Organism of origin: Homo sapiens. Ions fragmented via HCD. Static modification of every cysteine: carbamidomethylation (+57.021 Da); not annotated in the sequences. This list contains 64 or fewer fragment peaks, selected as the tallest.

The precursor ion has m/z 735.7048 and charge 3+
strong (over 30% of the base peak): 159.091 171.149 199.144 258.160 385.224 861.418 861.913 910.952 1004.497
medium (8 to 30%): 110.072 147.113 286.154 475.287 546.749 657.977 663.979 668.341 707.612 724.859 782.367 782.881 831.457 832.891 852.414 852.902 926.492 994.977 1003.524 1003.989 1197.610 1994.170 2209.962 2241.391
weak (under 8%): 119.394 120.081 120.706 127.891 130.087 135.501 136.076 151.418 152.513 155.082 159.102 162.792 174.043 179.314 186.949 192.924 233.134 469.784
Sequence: VVWVGTN[+0.9840]NHGHTAEQVTGGIK, 75% / VVWVGTNN[+0.9840]HGHTAEQVTGGIK, 20%
The fragments leave the site open.
Protein: Platelet-activating factor acetylhydrolase IB subunit alpha1 (PAFAH1B3, Q15102); Protein's organism: Homo sapiens
Assigned peaks under the best match:
mz,ion
110.072,imm H
130.087,y1-NH3
147.113,y1
159.091,imm W
171.149,a2
199.144,b2
258.160,int VW-CO
286.154,int VW
385.224,b3
475.287,y5
724.859,y14²⁺
782.367,y15²⁺
831.457,y8
832.891,y16²⁺
852.414,y17-H2O²⁺
852.902,y17-NH3²⁺
861.418,y17²⁺
861.913,y17²⁺+i
910.952,y18²⁺
994.977,y19-H2O²⁺
1003.524,y10
1003.989,y19²⁺
1004.497,y19²⁺+i
1197.610,y12